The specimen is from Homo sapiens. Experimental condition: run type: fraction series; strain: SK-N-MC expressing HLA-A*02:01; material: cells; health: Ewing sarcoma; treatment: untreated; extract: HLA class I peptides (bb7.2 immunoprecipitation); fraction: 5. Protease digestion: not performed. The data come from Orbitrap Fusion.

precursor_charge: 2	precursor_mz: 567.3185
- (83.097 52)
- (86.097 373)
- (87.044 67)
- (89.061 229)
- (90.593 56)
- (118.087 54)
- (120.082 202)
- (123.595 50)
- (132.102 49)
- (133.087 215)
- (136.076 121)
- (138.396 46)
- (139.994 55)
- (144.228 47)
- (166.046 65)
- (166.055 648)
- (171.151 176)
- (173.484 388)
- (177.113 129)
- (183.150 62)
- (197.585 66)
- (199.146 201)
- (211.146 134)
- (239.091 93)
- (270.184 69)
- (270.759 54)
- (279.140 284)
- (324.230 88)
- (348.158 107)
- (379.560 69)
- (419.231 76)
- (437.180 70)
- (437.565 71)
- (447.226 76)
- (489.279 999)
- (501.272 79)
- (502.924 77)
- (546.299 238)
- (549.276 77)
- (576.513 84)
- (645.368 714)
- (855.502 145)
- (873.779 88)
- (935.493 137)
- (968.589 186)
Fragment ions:
- 166.06: y(1)+ +M[Oxidation]
- 279.14: y(2)+ +I
- 489.28: y(4)+ +PL
- 935.49: y(8)+
- 199.15: b(2)+ +VV
- 270.18: b(3)+ +A
- 546.30: b(5)+ +EF
- 645.37: b(6)+ +V
- 855.50: b(8)+ +PL
- 968.59: b(9)+ +I
- 171.15: a(2)+
- 183.15: internal-PL-CO
- 211.15: internal-PL
- 324.23: internal-PLI
- 348.16: internal-AEF
- 447.23: internal-VAEF
- 86.10: imm. L/I
- 120.08: imm. F
Rank 1: VVAEFVPLIM[Oxidation] (99%)
Molecular formula: C54H88N10O14S
Theoretical neutral mass: 1132.6202 Da
Precursor error: +2.0 ppm
Matched intensity: 66%
Bonds covered: 6 of 9
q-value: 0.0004
Species: Homo sapiens
Residues the ladder does not order: E4-F5, P7-L8